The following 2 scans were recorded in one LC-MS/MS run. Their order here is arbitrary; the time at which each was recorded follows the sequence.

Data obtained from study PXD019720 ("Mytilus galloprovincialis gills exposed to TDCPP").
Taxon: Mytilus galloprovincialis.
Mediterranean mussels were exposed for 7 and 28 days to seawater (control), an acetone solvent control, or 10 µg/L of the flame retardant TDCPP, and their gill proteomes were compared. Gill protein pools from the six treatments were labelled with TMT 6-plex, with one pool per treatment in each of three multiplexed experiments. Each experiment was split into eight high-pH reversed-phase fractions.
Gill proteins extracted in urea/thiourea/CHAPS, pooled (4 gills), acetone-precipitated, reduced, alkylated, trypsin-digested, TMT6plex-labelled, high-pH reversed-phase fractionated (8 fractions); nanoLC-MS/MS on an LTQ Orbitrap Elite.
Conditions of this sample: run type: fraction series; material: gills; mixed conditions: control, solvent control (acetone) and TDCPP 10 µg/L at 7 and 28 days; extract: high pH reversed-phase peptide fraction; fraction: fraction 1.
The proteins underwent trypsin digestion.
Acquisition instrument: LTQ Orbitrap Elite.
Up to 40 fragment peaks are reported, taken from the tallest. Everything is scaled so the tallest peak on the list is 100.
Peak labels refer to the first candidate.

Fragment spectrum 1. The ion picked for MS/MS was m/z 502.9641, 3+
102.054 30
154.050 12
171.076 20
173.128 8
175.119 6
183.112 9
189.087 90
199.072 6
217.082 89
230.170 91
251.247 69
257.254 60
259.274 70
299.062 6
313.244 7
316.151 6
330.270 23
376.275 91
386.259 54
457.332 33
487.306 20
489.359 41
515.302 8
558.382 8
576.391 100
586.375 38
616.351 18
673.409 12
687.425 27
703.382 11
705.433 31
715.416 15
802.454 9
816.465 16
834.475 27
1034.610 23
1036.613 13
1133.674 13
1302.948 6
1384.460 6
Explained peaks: 102.054: immonium E, 189.087: a2, 199.072: b2-H2O, 217.082: b2, 230.170: intact tag, 316.151: b3, 376.275: y1, 457.332: int VK(tmt), 487.306: int K(tmt)E, 489.359: y2, 558.382: y3-H2O, 576.391: y3, 586.375: int EVK(tmt), 616.351: int K(tmt)EE, 673.409: b4, 687.425: y4-H2O, 703.382: int K(tmt)EES, 705.433: y4, 715.416: int EVK(tmt)E, 802.454: b5, 816.465: y5-H2O, 834.475: y5
Top candidate: SEVK(tmt)EESIK(tmt)
Probability: 0.99
Retention time: 55.0 min

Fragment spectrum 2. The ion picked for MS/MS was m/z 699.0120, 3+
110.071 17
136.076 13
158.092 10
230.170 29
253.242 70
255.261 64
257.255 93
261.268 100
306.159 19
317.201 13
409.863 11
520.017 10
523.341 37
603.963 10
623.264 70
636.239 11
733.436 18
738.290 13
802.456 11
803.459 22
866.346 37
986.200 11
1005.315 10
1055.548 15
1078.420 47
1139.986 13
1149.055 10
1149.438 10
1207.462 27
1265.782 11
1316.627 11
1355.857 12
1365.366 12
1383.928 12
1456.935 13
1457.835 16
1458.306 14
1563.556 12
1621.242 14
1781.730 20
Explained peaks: 158.092: y1-NH3, 230.170: intact tag, 306.159: y2, 317.201: b1, 623.264: y5, 738.290: y6, 866.346: y7, 1078.420: y9, 1207.462: y10
Top candidate: (tmt)-SVK(tmt)DEPDQN(deam)GMEMR
Probability: 0.99
Retention time: 80.7 min